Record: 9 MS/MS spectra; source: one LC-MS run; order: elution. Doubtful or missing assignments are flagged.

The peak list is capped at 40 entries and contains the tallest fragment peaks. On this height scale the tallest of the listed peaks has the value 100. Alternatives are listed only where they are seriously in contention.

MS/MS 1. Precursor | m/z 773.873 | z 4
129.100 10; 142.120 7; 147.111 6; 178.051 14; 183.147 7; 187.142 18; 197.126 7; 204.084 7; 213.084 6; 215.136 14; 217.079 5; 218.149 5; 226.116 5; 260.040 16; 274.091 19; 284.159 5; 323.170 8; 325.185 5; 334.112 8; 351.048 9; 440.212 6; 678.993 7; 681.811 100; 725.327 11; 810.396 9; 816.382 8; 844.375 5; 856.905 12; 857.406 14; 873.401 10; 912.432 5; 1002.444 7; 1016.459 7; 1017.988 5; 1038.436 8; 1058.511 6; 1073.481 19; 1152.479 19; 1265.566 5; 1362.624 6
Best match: LTSGPSSGNKEPPQPDLNTVAEGETSH[+57.0215]ASK
Reliability: very low, 30%
Could also be: nothing close
Identified fragments: 1073.481 [y10], 187.142 [a2], 215.136 [b2], 857.406 [y16²⁺ 13C], 856.905 [y16²⁺], 873.401 [y8], 129.100 [y1-H2O], 816.382 [y7], 323.170 [internal PPQ], 197.126 [b2-H2O], 678.993 [y19³⁺], 1002.444 [y9], 1058.511 [b11], 147.111 [y1], 440.212 [internal PDLN], 1017.988 [y19²⁺], 912.432 [b10-NH3], 284.159 [b3-H2O]

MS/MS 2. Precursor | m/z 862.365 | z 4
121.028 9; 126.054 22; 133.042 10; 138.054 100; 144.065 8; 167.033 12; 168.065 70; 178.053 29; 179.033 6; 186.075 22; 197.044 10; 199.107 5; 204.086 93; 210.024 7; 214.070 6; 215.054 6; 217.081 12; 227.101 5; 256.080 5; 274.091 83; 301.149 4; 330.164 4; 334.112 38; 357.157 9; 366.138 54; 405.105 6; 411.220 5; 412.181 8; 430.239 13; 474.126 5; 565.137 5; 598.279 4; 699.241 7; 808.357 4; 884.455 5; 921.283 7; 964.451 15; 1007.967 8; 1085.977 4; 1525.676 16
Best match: DEC[+57.0215]C[+57.0215]PVC[+57.0215]PEGQVSPTDDQTTGVEGPKGDTGPR with an M+1 precursor
Reliability: low, 50%
Could also be: DEC[+57.0215]C[+57.0215]PVC[+57.0215]PEGQ[+0.9840]VSPTDDQTTGVEGPKGDTGPR, very low, 10%
Identified fragments, assuming the first: 964.451 [y19²⁺], 430.239 [y4], 217.081 [a2], 133.042 [imm. C(cam)], 1007.967 [y20²⁺], 921.283 [b7], 405.105 [b3], 884.455 [y9], 565.137 [b4]

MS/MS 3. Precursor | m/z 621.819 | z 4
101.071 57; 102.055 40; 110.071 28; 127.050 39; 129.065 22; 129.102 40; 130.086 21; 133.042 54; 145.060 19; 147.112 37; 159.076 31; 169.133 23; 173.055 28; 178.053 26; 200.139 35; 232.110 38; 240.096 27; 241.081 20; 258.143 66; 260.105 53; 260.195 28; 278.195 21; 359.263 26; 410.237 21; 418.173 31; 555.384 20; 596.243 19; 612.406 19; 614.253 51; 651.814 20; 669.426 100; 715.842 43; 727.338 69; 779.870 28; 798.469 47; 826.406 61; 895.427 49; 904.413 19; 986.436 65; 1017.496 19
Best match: GDGPVHGVIH[+57.0215]FEQQQEGGPVVLK
Reliability: very low, 30%
Could also be: GDGPVH[+57.0215]GVIHFEQQQEGGPVVLK, very low, 30%
Identified fragments, assuming the first: 669.426 [y7], 101.071 [imm. Q], 798.469 [y8], 715.842 [b13²⁺], 129.102 [y1-H2O], 102.055 [imm. E], 147.112 [y1], 173.055 [b2], 110.071 [imm. H], 260.195 [y2], 779.870 [b14²⁺], 359.263 [y3], 278.195 [y5²⁺], 130.086 [y1-NH3], 555.384 [y5], 651.814 [b12²⁺], 145.060 [a2], 612.406 [y6]

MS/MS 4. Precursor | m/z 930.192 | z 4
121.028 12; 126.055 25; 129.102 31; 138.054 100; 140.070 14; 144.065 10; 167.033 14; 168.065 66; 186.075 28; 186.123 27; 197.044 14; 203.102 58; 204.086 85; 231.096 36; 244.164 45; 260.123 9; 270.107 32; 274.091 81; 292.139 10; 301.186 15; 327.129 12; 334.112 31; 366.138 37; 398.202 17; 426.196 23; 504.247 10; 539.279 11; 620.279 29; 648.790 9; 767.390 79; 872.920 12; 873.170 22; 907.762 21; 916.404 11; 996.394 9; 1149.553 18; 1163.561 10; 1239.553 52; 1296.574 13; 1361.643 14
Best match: not identified

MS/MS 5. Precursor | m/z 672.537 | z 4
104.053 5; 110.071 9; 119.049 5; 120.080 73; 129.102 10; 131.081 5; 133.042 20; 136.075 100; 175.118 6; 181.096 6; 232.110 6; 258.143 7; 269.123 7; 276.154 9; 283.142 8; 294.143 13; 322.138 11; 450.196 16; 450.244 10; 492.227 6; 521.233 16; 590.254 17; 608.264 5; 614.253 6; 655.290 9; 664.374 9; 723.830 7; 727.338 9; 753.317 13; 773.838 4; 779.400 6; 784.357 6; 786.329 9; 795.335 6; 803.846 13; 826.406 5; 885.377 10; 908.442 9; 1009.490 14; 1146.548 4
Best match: [+57.0215]-TYQASYFYC[+57.0215]DANHTEDTIQFR
Reliability: moderate, 70%
Could also be: nothing close
Identified fragments: 136.075 [imm. Y], 120.080 [imm. F], 133.042 [imm. C(cam)], 590.254 [b5-H2O], 521.233 [b4], 450.196 [b3], 1009.490 [y8], 803.846 [y13²⁺], 294.143 [a2], 753.317 [b6-H2O], 322.138 [b2], 450.244 [y3], 885.377 [y14²⁺], 110.071 [imm. H], 664.374 [y5], 908.442 [y7], 723.830 [y12²⁺], 175.118 [y1], 795.335 [y13-NH3²⁺], 779.400 [y6], 608.264 [b5], 131.081 [a1], 1146.548 [y9]

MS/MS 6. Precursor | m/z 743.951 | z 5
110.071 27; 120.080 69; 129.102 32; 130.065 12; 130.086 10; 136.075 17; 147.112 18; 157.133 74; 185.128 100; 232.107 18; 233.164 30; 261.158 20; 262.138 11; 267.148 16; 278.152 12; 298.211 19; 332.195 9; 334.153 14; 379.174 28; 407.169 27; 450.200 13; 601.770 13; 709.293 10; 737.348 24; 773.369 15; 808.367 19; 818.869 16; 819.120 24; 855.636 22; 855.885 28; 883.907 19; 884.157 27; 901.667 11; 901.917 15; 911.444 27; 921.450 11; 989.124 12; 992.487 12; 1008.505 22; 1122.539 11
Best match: unassigned

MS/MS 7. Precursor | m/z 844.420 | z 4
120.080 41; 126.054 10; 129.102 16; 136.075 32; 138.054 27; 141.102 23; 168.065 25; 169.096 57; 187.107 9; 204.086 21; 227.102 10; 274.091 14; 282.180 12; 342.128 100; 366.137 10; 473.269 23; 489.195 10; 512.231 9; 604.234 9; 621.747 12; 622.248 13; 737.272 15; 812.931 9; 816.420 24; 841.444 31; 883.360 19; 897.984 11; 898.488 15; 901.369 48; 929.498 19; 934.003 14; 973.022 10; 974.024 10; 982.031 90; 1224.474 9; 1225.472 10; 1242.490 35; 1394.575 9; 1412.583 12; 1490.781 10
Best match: QPYSYDFPEDVAPALGTSLSH[+57.0215]LLGATNPTQK
Reliability: very low, 35%
Could also be: nothing close
Identified fragments: 342.128 [internal PED], 982.031 [y19²⁺], 169.096 [internal AP], 901.369 [b7], 120.080 [imm. F], 1242.490 [b10], 136.075 [imm. Y], 841.444 [y16²⁺], 816.420 [y8], 141.102 [internal AP-CO], 473.269 [y4], 929.498 [y9], 883.360 [b7-H2O], 129.102 [y1-H2O], 737.272 [b6-NH3], 898.488 [y17²⁺ 13C], 622.248 [b5-NH3], 282.180 [internal PAL], 1412.583 [b12], 897.984 [y17²⁺], 489.195 [internal DFPE], 227.102 [internal PE], 973.022 [y19-H2O²⁺], 1225.472 [b10-NH3], 812.931 [y15²⁺], 1224.474 [b10-H2O], 1394.575 [b12-H2O], 512.231 [internal PEDVA]

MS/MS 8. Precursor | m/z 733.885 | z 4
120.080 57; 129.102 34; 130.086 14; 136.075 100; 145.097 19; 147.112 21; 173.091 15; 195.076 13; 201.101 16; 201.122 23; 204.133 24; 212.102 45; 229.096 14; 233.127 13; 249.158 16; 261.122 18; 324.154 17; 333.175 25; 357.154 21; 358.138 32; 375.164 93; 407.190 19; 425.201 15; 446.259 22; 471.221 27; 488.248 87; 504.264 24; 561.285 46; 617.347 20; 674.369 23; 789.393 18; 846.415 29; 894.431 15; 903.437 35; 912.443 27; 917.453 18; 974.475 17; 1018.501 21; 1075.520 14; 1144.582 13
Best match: NPYLPPETVTYLKDILTANDIDIE[+57.0215]K
Reliability: moderate, 70%
Could also be: nothing close
Identified fragments: 136.075 [imm. Y], 375.164 [b3], 488.248 [b4], 561.285 [y4], 212.102 [b2], 903.437 [y7], 129.102 [y1-H2O], 358.138 [b3-NH3], 912.443 [b8], 471.221 [b4-NH3], 333.175 [y2], 201.122 [internal TV], 674.369 [y5], 446.259 [y3], 147.112 [y1], 357.154 [b3-H2O], 145.097 [internal TA-CO], 261.122 [internal PY], 789.393 [y6], 324.154 [internal PPE], 974.475 [y8], 173.091 [internal TA], 894.431 [b8-H2O], 425.201 [internal PPET], 1075.520 [y9], 130.086 [y1-NH3], 195.076 [b2-NH3], 233.127 [internal PY-CO]

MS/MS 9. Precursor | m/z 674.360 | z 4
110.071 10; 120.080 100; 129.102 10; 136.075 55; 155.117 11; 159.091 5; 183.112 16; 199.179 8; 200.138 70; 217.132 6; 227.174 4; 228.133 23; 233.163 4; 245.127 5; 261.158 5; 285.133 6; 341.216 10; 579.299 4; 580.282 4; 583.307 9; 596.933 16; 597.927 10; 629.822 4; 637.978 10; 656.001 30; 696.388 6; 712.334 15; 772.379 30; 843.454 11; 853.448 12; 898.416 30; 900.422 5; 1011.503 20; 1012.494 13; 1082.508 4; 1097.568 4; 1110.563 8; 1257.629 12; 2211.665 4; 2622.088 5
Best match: NLLIFHVDQPFLFVLWDQQH[+57.0215]K
Reliability: low, 40%
Could also be: nothing close
Identified fragments: 120.080 [imm. F], 200.138 [a2], 898.416 [y6], 228.133 [b2], 1011.503 [y7], 712.334 [y5], 1257.629 [y9], 341.216 [b3], 110.071 [imm. H], 129.102 [y1-H2O], 1110.563 [y8], 199.179 [internal LL-CO], 217.132 [internal PF-CO], 285.133 [internal FH], 261.158 [internal IF], 159.091 [imm. W], 245.127 [internal PF], 580.282 [y4-NH3], 233.163 [internal IF-CO], 579.299 [y4-H2O], 227.174 [internal LL]

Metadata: The specimen is from Equus caballus. The sample: material: pregnant mare serum gonadotropin product; product: company B. Digestion of the proteins employed trypsin. What were the spectra measured on? Q Exactive.